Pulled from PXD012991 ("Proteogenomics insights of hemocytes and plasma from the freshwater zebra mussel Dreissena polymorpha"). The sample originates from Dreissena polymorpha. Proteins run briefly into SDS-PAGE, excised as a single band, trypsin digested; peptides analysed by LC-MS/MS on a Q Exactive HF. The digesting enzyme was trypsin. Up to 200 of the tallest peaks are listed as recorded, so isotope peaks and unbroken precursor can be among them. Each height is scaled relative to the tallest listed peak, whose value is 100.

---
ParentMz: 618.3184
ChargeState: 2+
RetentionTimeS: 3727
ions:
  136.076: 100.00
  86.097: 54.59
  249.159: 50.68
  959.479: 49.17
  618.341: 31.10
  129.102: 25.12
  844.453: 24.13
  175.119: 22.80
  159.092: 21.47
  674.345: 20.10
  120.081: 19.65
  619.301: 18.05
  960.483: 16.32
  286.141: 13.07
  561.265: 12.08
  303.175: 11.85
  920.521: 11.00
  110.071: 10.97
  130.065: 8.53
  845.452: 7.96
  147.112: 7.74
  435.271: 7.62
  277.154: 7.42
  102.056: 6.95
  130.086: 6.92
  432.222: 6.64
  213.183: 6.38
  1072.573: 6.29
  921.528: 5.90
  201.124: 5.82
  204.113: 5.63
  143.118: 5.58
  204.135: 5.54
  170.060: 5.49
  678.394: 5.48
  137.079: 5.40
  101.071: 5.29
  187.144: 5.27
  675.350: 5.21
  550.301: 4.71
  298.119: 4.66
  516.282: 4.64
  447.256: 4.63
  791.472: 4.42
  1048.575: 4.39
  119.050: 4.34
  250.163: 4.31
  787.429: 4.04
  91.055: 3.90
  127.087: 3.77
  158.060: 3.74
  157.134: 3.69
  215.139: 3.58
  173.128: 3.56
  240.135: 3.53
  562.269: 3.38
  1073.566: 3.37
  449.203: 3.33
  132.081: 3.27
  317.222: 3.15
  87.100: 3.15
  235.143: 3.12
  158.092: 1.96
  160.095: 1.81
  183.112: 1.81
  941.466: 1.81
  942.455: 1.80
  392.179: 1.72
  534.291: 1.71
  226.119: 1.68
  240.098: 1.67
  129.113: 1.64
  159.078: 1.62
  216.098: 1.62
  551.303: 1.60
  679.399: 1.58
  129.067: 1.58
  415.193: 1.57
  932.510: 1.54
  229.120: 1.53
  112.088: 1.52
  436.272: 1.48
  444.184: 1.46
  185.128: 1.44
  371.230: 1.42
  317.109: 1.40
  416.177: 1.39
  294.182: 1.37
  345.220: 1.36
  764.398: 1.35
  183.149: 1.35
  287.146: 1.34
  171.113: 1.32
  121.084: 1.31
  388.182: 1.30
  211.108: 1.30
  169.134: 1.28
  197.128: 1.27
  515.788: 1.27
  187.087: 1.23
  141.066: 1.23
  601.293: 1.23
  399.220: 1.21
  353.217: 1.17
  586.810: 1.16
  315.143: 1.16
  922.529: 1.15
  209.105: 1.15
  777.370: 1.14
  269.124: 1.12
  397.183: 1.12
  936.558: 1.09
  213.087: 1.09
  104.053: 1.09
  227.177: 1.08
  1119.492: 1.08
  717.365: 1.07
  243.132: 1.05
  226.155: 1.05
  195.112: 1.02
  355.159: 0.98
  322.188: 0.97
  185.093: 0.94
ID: YLDGLLEEQR 0.99
Calculated monoisotopic mass: 1234.6194 Da; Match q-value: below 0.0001; Protein match: Thioredoxin domain-containing protein (DPMN_183120, A0A9D4DIH0); Residues: 385-394; Organism: Dreissena polymorpha
Fragment ions: immonium L/I 86.097, immonium L/I isotope 87.100, immonium Q 101.071, immonium E 102.056, immonium R-17 112.088, immonium R 129.113, immonium Y 136.076, immonium Y isotope 137.079, int. GL-28 143.118, y1-17 158.092, int. GL 171.113, y1 175.119, int. LD-28 201.124, int. LE-28 215.139, int. LL 227.177, int. LD 229.120, int. LE 243.132, a2 249.159, a2 isotope 250.163, b2 277.154, int. LDG 286.141, int. LDG isotope 287.146, y2 303.175, b3 392.179, y3-17 415.193, y3 432.222, b4 449.203, y4 561.265, y4 isotope 562.269, y5 674.345, y5 isotope 675.350, y6 787.429, y7 844.453, y7 isotope 845.452, y8-18 941.466, y8-17 942.455, y8 959.479, y8 isotope 960.483, y9 1072.573